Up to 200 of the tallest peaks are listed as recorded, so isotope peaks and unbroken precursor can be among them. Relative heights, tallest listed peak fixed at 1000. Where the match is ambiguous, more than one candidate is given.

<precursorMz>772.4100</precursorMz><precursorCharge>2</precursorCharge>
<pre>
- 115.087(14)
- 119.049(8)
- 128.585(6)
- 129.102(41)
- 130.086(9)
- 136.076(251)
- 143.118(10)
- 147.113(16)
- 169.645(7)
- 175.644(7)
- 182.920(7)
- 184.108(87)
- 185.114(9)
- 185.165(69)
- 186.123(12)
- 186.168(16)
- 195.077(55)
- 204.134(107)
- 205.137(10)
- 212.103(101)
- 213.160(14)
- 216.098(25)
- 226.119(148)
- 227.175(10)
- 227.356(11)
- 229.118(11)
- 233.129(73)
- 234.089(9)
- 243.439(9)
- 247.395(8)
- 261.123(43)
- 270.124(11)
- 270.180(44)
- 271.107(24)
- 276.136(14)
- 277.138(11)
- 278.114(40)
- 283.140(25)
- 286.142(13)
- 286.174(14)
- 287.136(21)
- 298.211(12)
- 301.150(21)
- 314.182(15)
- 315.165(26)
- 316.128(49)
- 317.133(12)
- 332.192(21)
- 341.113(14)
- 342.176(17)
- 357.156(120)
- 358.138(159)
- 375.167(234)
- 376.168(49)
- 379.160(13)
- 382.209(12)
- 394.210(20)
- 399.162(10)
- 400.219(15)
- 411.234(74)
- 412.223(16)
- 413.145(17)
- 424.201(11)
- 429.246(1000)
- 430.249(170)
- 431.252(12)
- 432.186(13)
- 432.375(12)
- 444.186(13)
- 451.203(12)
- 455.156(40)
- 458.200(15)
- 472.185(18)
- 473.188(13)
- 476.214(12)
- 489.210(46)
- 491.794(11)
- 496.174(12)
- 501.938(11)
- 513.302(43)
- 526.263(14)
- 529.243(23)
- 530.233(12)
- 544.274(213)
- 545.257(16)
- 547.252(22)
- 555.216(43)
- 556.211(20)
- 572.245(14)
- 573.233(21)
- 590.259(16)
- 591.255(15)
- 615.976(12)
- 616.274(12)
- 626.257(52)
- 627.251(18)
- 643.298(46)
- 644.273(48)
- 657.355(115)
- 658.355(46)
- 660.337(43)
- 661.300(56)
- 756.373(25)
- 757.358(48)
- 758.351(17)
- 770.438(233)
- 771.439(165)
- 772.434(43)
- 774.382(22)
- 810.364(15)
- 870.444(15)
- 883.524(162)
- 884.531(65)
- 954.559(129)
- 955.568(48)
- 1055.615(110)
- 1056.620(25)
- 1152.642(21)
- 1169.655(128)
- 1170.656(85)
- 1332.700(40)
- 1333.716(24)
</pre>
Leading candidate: NPYNTAIIIDPQGK - 0.99
Modifications: none
Formula: C69H110N18O22
Source protein: Formamidase (amiF, Q9ZJY8)
Organism: Helicobacter pylori
Ions assigned: 129.102 [y1-18], 130.086 [y1-17], 136.076 [imm Y], 147.113 [y1], 184.108 [a2], 185.114 [a2 M+1], 186.123 [y2-18], 195.077 [b2-17], 204.134 [y2], 205.137 [y2 M+1], 212.103 [b2], 216.098 [int NT], 226.119 [int PQ], 227.175 [int II], 229.118 [int ID], 233.129 [int PY-28], 261.123 [int PY], 278.114 [int YN], 283.140 [int PQG], 286.174 [int TAI], 287.136 [int NTA], 298.211 [int AII], 314.182 [y3-18], 315.165 [y3-17], 332.192 [y3], 357.156 [b3-18], 358.138 [b3-17], 375.167 [b3], 376.168 [b3 M+1], 379.160 [int YNT], 400.219 [int NTAI], 411.234 [y4-18], 412.223 [y4-17], 429.246 [y4], 430.249 [y4 M+1], 431.252 [y4 M+2], 472.185 [b4-17], 476.214 [int PYNT], 489.210 [b4], 526.263 [y5-18], 544.274 [y5], 547.252 [int PYNTA], 572.245 [b5-18], 573.233 [b5-17], 590.259 [b5], 644.273 [b6-17], 657.355 [y6], 658.355 [y6 M+1], 660.337 [int PYNTAI], 661.300 [b6], 756.373 [b7-18], 757.358 [b7-17], 770.438 [y7], 771.439 [y7 M+1], 774.382 [b7], 870.444 [b8-17], 883.524 [y8], 884.531 [y8 M+1], 954.559 [y9], 955.568 [y9 M+1], 1055.615 [y10], 1056.620 [y10 M+1], 1169.655 [y11], 1170.656 [y11 M+1]

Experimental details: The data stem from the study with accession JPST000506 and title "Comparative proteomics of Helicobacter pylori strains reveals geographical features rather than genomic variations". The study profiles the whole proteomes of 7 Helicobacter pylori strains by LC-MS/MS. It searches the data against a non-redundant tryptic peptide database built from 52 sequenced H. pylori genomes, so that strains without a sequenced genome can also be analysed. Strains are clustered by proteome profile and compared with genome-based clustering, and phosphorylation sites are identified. Experimental condition: organism: Helicobacter pylori. Proteins were proteolysed with trypsin.